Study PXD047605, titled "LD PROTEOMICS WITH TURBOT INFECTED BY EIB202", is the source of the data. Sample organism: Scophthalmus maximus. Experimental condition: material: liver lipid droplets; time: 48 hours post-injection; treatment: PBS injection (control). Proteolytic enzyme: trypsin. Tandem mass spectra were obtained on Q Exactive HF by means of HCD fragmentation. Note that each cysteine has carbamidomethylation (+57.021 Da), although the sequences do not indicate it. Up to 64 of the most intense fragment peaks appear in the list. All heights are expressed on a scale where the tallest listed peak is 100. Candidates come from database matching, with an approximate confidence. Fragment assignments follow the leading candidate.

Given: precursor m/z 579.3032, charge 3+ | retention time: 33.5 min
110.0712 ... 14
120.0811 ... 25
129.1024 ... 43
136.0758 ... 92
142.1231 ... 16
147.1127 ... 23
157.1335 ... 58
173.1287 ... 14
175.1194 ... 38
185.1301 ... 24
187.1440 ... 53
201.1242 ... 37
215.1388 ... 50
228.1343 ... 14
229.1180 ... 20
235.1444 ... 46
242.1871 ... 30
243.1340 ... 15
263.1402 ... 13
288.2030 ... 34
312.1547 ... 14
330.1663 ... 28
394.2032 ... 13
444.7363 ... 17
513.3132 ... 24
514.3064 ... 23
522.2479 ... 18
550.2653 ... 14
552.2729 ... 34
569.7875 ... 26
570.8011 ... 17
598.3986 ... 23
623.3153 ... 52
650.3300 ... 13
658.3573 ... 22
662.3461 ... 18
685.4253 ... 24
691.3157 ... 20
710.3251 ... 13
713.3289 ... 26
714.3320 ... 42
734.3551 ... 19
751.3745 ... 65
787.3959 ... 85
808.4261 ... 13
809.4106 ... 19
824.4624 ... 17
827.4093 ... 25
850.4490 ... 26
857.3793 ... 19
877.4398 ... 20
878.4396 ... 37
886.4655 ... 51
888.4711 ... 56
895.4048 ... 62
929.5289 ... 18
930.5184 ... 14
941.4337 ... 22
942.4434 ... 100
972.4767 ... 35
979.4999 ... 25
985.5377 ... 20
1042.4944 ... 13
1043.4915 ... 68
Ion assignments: 175.12 -> y1; 552.27 -> y4; 623.32 -> y5; 751.37 -> y6; 850.45 -> y7; 658.36 -> b6; 787.40 -> b7; 394.20 -> b7²⁺; 886.47 -> b8; 985.54 -> b9; 734.36 -> y6-NH3; 136.08 -> Y immonium
Matches:
1) REVSSVEVVQAYVDR (99%)
Modifications: none
Elemental formula: C74H122N22O26
Calculated monoisotopic mass: 1734.8901 Da
Precursor error: -1.3 ppm
Cleavages seen: 7 of 14
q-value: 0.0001
From protein: Fatty acid amide hydrolase 2b (faah2b, A0A8D3A3L4)
Protein positions: 63-77
Probable co-eluting peptide: ITDLYM(ox)DLR (2+, m/z 578.29): 215.14 -> b2; 288.20 -> y2; 330.17 -> b3; 550.27 -> y4; 713.33 -> y5; 1042.49 -> y8